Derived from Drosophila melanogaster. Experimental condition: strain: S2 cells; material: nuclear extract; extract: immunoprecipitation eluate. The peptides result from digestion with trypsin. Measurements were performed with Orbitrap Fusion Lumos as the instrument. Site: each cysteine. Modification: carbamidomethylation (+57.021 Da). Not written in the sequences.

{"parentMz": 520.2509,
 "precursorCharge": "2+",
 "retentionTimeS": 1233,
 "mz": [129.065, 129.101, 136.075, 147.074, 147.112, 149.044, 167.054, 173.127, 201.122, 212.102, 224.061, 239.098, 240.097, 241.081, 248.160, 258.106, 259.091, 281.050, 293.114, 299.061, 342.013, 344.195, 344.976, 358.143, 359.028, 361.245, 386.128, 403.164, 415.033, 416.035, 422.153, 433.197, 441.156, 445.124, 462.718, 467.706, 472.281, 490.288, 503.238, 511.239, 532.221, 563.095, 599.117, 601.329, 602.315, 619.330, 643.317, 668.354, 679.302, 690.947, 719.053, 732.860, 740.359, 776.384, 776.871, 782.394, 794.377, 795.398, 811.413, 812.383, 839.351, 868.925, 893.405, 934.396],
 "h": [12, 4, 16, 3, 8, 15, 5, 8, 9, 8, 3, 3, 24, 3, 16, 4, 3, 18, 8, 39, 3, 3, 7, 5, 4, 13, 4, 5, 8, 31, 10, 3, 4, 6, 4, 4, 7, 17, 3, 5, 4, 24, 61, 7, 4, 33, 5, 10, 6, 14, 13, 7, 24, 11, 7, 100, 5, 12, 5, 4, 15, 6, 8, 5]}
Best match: EQYEEITK (secure)
Modifications: none
Intensity explained: 37%
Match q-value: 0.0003
Protein's organism: Drosophila melanogaster
Order taken from the database: E1-Q2
Marked peaks:
129.101: y1-H2O+
136.075: Y immonium
147.112: y1+
240.097: b2-H2O+
241.081: b2-NH3+
248.160: y2+
258.106: b2+
361.245: y3+
403.164: b3-H2O+
422.153: internal-YEE
472.281: y4-H2O+
490.288: y4+
511.239: p-H2O++
601.329: y5-H2O+
619.330: y5+
782.394: y6+